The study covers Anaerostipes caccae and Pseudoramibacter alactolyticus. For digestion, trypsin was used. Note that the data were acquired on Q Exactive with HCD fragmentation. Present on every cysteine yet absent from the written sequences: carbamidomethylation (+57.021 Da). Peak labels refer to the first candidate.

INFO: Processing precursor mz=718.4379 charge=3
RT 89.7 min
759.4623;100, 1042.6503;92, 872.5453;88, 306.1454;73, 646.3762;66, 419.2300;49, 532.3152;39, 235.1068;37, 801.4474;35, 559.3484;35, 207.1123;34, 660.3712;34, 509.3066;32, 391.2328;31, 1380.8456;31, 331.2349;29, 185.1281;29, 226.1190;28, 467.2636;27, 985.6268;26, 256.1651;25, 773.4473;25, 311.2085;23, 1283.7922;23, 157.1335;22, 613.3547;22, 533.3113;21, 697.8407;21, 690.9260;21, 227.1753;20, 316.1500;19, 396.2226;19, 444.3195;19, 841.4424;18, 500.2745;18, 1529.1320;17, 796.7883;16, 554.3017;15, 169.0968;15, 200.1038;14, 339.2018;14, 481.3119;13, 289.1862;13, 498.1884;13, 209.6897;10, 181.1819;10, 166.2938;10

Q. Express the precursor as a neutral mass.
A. A neutral mass of 2152.292 Da follows from (m/z − 1.00728) × 3.

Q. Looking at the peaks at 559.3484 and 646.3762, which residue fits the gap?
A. A residue mass of 87.0320, that of serine (S), matches the observed gap of 87.0278.

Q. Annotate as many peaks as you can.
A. internal AL-CO 157.13, internal AP 169.10, internal AL 185.13, a2+ 207.11, internal GAP 226.12, internal LI 227.18, b2+ 235.11, b3+ 306.15, internal ISD 316.15, y3+ 331.23, internal LGAP 339.20, a4+ 391.23, internal PAGIG 396.22, b4+ 419.23, y4+ 444.32, internal PAGIGI 509.31, b5+ 532.32, y5+ 559.35, y6+ 646.38, y14++ 690.93, y7+ 759.46, b8+ 773.45, y8+ 872.55, y9+ 985.63, y10+ 1042.65, y13+ 1283.79, y14+ 1380.85

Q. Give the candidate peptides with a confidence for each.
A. AYALILGAPAGIGILISDIALK
Confidence: high
Also possible: none found

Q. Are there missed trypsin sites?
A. There are none.

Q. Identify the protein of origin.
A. BMC domain protein (HMP0721_2479, E6MKE3, Pseudoramibacter alactolyticus), residues 176 to 197.

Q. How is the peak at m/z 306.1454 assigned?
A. mz=306.1454; ion=b3+; description=the first 3 residues (AYA), charge 1+

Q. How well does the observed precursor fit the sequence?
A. The theoretical value, m/z 718.4363, yields a relative error of +2.2 ppm.